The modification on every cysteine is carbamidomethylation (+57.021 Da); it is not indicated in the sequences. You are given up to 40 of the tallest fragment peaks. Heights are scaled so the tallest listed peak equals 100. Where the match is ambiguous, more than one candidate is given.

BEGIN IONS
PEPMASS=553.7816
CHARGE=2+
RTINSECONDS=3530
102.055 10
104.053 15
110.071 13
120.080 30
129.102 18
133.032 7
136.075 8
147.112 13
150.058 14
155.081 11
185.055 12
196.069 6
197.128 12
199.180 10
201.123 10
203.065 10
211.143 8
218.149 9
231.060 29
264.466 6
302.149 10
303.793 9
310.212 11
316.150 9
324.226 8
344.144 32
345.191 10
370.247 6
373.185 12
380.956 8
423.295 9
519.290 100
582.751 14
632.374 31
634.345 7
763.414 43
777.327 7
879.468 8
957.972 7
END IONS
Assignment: DDIMLPGFAK
Chance of being right: 0.99
Mods: none
Formula: C50H79N11O15S
Precursor error: +0.8 ppm
Intensity explained: 66%
Bond coverage: 6 of 9
Protein match: Ferritin (LOC116295309, A0A6P8HU65)
Order taken from the database: P6-F8
Ion assignments: [(519.290, "y5"), (763.414, "y7"), (344.144, "b3"), (632.374, "y6"), (120.080, "F immonium"), (231.060, "b2"), (129.102, "y1-H2O"), (104.053, "M immonium"), (147.112, "y1"), (373.185, "internal PGFA"), (155.081, "internal PG"), (203.065, "a2"), (302.149, "internal PGF"), (201.123, "y2-NH3"), (316.150, "a3"), (218.149, "y2"), (211.143, "internal LP")]

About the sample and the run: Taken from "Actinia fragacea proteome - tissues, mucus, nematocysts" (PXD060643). The sample is from Actinia fragacea. Experimental condition: extract: SDT buffer protein extract, trypsin digest. Digestion: trypsin. The mass spectrometer was Q Exactive HF.